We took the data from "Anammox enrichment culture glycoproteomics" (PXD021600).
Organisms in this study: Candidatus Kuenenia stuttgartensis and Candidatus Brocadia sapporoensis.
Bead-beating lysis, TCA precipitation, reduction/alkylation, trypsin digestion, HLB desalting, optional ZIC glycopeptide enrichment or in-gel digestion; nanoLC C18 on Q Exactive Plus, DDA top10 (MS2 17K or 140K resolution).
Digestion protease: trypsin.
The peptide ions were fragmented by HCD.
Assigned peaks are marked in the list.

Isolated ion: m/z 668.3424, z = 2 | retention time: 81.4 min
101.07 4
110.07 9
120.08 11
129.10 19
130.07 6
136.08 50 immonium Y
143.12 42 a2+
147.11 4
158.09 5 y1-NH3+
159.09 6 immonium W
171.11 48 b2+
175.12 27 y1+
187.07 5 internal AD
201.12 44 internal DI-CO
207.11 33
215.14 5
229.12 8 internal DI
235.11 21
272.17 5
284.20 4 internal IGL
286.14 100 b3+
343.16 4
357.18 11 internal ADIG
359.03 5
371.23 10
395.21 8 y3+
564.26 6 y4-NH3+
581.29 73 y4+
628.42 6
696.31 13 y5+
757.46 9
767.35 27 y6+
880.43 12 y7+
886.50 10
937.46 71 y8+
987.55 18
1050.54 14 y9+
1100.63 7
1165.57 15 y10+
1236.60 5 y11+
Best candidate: VADIGLADWGYR (0.99)
Molecular formula: C61H90N16O18
Error: +6.2 ppm
Matched intensity: 76%
Species: Kuenenia stuttgartiensis
Order not shown by the fragments: G10-Y11